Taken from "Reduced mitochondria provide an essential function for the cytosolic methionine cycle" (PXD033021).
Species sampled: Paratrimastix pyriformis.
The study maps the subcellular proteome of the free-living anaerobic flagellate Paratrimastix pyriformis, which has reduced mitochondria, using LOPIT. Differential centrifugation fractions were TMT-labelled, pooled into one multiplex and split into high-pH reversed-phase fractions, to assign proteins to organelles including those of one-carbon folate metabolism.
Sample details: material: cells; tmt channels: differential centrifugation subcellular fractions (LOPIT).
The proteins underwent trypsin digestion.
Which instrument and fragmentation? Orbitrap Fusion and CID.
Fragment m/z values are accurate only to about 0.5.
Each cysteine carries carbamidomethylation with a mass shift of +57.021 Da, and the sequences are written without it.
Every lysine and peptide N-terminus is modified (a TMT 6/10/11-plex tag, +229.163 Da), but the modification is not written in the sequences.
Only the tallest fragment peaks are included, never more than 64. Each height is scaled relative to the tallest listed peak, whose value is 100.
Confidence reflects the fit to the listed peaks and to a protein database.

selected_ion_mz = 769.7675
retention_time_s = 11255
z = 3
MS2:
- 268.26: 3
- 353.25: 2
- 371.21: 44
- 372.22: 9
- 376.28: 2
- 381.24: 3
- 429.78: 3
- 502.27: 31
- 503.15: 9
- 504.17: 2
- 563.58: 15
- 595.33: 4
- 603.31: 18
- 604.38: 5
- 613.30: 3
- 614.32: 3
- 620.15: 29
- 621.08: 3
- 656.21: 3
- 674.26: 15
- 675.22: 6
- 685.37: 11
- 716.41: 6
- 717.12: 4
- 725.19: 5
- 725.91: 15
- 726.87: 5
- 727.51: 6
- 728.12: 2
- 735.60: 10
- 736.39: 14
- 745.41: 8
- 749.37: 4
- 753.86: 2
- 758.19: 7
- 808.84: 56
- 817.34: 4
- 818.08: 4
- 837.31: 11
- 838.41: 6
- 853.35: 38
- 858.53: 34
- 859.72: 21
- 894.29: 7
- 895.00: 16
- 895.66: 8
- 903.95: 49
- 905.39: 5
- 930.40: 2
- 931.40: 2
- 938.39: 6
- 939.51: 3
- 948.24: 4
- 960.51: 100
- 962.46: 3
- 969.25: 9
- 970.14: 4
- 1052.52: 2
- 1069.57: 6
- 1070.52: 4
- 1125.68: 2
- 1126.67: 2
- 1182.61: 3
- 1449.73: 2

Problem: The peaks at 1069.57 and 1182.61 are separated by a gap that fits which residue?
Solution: gap=113.04; residue=leucine or isoleucine (L/I); residue mass=113.08

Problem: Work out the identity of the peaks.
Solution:
ion	m/z
y3+	371.21
y4+	502.27
y5+	603.31
y6+	674.26
y7+	837.31
y9+	1069.57
y10+	1182.61
y13+	1449.73
b4+	614.32
b5+	745.41
b6+	858.53
b9+	1125.68
b9++	563.58
b10++	620.15
b11++	685.37
b12++	736.39
b14++	853.35
b16++	969.25
y3-H2O+	353.25
y13-H2O++	716.41
b16-H2O++	960.51
y16++ or b15++	903.95
y3+ M+1	372.22
y4+ M+1	503.15
y5+ M+1	604.38
y6+ M+1	675.22
b6+ M+1	859.72
y9+ M+1	1070.52
b9+ M+1	1126.67

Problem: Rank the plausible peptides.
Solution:
- LASLMIPGLLMTYATMPVR 99%

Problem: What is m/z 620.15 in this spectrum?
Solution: Identity of m/z 620.15: b10++ - the first 10 residues (LASLMIPGLL), charge 2+.

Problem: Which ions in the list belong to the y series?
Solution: y3, y4, y5, y6, y7, y9, y10 and y13.

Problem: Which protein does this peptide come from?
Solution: Uncharacterized protein (PAPYR_6968, A0ABQ8UDY3), residues 126 to 144.